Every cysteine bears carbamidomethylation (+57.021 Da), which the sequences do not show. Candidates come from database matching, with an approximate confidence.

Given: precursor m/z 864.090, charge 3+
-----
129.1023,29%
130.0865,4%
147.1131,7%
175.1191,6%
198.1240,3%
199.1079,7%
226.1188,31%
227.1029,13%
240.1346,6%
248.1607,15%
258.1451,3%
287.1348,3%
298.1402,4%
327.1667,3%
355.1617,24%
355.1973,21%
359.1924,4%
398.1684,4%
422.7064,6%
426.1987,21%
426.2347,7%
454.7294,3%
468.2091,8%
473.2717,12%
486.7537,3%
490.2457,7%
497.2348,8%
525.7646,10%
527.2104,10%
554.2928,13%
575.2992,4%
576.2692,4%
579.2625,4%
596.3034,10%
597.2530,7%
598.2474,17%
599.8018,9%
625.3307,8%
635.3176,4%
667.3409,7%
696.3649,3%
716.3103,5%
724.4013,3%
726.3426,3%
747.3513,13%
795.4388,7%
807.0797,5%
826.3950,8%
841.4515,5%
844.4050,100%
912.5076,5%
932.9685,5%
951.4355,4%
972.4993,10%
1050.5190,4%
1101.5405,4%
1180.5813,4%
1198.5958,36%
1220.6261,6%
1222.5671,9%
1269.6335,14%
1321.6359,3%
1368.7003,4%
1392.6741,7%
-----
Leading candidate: GDPQEAKPQEAAVAPEKPPASDETK
Match probability: 99%
Modified residues: none
Theoretical neutral mass: 2589.2558 Da
Intensity explained: 83%
Cleavages seen: 15 of 24
From protein: Myristoylated alanine-rich C-kinase substrate (MARCKS, P29966)
Residues: 232-256
Protein's organism: Homo sapiens
Peak assignments: {"147.11": "y1 +K", "248.16": "y2 +T", "579.26": "y5 +SDE", "747.35": "y7 +PA", "844.41": "y8 +P", "422.71": "y8^2+", "972.50": "y9 +K", "486.75": "y9^2+", "1101.54": "y10 +E", "1198.60": "y11 +P", "599.80": "y11^2+", "1269.63": "y12 +A", "635.32": "y12^2+", "1368.70": "y13 +V", "932.97": "y18^2+", "398.17": "b4", "527.21": "b5 +E", "598.25": "b6 +A", "726.34": "b7 +K", "576.27": "b11^2+", "1222.57": "b12 +A", "1321.64": "b13 +V", "1392.67": "b14 +A", "129.10": "y1-H2O", "130.09": "y1-NH3", "359.19": "y3-H2O", "826.40": "y8-H2O", "1180.58": "y11-H2O", "355.16": "b7-NH3^2+", "198.12": "internal-PQ-CO", "199.11": "internal-PE-CO", "226.12": "internal-PQ", "227.10": "internal-PE", "240.13": "internal-EK-H2O", "258.15": "internal-EK", "298.14": "internal-APE", "355.20": "internal-PEK", "426.20": "internal-PQEA", "426.23": "internal-EAKP", "468.21": "internal-PPASD", "497.23": "internal-PQEAA", "554.29": "internal-PQEAK", "596.30": "internal-PQEAAV", "597.25": "internal-PPASDE"}

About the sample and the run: Taxon: Homo sapiens. Recorded for this sample: clinical group: histologically normal; time: fetal; material: brain; extract: basic reversed-phase peptide fractionation; method: basic reversed-phase fractionation, LTQ Orbitrap Elite; fraction: 13. Fragmentation type: HCD.